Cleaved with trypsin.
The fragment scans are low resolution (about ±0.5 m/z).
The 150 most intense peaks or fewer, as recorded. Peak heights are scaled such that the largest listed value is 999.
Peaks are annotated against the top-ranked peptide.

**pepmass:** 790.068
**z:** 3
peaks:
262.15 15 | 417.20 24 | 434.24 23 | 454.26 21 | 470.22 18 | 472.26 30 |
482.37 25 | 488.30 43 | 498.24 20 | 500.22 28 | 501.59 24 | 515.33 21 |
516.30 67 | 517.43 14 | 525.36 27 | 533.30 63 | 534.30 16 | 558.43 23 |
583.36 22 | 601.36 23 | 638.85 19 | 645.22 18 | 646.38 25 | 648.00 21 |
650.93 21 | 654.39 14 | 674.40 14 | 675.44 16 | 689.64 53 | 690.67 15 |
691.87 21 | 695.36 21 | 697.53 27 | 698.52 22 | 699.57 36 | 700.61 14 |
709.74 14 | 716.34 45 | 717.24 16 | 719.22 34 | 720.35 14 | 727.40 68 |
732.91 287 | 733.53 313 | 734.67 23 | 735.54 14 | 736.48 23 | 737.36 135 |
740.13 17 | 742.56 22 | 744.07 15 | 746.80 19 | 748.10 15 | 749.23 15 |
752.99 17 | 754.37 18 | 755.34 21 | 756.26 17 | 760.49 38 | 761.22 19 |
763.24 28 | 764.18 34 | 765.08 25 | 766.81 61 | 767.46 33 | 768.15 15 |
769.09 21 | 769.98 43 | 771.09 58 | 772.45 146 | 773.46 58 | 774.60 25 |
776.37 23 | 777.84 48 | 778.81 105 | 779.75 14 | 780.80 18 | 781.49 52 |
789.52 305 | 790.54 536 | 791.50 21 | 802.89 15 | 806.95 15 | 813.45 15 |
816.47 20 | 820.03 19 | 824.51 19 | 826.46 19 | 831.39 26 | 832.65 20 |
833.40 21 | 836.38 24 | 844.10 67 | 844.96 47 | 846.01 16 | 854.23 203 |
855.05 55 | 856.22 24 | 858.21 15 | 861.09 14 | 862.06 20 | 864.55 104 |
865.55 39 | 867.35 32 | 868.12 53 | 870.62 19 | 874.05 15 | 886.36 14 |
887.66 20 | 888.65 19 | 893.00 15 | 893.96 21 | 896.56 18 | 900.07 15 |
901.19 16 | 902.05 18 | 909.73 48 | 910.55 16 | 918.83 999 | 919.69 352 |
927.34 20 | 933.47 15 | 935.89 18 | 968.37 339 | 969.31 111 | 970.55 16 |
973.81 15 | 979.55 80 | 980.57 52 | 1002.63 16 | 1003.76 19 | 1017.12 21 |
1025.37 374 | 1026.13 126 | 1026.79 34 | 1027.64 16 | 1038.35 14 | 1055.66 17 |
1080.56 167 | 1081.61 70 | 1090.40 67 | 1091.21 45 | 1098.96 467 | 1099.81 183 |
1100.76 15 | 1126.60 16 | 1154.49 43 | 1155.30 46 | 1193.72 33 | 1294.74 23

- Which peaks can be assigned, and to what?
  b4+ 434.24, b5+ 533.30, b5+ isotope 534.30, y10++ 558.43, y5+ 646.38, y13++ or y19+++ 732.91, y7+ 831.39, y15++ 854.23, y16++ 918.83, y17++ 968.37, y18++ 1025.37, y19++ 1098.96, b10+ 1154.49

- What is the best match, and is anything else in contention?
  ATFNVEELSYVLNGGKEQLEK
Posterior probability: 99%